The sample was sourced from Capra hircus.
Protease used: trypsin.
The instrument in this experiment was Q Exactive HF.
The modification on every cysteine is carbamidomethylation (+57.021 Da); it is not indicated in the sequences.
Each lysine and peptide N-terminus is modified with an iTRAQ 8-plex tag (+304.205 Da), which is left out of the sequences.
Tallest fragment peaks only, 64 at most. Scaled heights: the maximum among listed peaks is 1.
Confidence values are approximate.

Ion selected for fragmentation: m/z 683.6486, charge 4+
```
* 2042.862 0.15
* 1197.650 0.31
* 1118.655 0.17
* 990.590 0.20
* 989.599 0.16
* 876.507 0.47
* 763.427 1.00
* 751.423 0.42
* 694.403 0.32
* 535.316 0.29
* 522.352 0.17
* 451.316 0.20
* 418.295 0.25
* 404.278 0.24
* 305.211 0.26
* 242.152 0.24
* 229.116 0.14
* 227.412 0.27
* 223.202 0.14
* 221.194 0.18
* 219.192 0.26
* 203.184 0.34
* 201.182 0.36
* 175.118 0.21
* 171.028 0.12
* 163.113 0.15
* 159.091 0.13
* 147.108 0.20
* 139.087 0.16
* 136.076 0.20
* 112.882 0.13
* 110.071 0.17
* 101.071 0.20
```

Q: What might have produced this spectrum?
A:
#1 VMLDLLQIPYDKGDAK [very strong, 99%]

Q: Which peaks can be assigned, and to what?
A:
immonium Q	101.071
immonium Y	136.076
internal LD	229.116
cleaved tag	305.211
b1	404.278
y1	451.316
y2	522.352
b2	535.316
y4	694.403
y8 2+	751.423
b4	763.427
b5	876.507
b6	989.599

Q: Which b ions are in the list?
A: b1, b2, b4, b5 and b6.